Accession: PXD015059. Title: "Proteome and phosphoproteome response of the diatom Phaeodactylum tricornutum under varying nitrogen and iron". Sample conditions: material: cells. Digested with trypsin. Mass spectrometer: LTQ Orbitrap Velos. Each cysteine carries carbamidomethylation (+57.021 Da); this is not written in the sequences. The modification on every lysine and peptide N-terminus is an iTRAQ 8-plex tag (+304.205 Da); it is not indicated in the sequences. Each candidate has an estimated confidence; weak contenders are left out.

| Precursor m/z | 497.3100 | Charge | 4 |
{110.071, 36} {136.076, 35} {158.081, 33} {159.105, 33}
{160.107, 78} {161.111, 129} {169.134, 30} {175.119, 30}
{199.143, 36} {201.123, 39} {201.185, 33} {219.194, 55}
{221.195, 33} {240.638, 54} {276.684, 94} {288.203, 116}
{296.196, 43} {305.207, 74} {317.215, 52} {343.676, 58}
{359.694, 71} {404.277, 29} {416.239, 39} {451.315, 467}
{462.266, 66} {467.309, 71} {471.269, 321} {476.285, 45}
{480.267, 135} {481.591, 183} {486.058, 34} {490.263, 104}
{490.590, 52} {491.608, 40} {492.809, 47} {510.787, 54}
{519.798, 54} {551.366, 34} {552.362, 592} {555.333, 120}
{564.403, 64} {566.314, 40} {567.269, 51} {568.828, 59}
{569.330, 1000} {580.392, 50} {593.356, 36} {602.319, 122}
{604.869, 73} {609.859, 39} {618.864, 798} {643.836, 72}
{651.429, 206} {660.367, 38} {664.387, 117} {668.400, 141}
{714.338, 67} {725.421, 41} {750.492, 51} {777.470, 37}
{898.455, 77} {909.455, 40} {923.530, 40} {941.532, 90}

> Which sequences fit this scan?
VLHDATPVVVVTK, very high, 99%

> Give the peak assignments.
H immonium at 110.071, int(VV) at 199.143, int(VT) at 201.123, y2²⁺ at 276.684, int(PVV) at 296.196, y3-H2O²⁺ at 317.215, b1 at 404.277, y1 at 451.315, b6-H2O²⁺ at 462.266, b6²⁺ at 471.269, precursor-H2O⁴⁺ at 492.809, b7-H2O²⁺ at 510.787, b7²⁺ at 519.798, y2 at 552.362, b8²⁺ at 569.330, b9-H2O²⁺ at 609.859, b9²⁺ at 618.864, y3 at 651.429, b10²⁺ at 668.400, y4 at 750.492, b6-H2O at 923.530, b6 at 941.532

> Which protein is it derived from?
Non ribosomal peptide synthase (NRPS, B7G2G4), residues 99 to 111.

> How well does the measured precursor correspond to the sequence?
The error is -1.3 ppm relative to the theoretical m/z of 497.3106.

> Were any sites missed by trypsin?
Zero missed sites.